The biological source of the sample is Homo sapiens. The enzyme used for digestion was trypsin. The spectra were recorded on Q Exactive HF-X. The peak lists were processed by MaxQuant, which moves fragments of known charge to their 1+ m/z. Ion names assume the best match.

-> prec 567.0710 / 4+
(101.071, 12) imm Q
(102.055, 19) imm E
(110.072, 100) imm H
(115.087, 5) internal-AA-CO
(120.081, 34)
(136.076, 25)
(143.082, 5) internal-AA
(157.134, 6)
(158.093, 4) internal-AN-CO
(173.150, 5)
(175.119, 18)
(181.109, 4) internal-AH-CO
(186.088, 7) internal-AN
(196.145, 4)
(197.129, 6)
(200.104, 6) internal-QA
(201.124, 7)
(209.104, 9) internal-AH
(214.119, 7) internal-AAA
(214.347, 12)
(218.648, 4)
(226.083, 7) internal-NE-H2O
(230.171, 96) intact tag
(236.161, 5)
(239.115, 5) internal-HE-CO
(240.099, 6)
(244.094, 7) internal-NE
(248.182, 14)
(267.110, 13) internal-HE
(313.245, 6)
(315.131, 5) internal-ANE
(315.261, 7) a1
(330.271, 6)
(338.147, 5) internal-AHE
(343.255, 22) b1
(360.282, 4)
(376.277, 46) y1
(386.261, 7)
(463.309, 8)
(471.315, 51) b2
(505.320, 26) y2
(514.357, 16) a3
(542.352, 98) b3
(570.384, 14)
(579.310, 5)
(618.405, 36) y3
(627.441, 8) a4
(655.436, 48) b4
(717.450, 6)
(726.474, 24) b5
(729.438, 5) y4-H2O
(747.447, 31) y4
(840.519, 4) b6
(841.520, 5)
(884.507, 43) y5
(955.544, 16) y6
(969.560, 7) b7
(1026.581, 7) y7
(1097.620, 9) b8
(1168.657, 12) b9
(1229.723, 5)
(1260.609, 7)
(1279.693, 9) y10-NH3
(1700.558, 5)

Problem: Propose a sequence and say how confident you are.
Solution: [+229.1629]-LQALANEQAAAAHELEK[+229.1629]
Estimated confidence: secure, 99%
Runners-up: n/a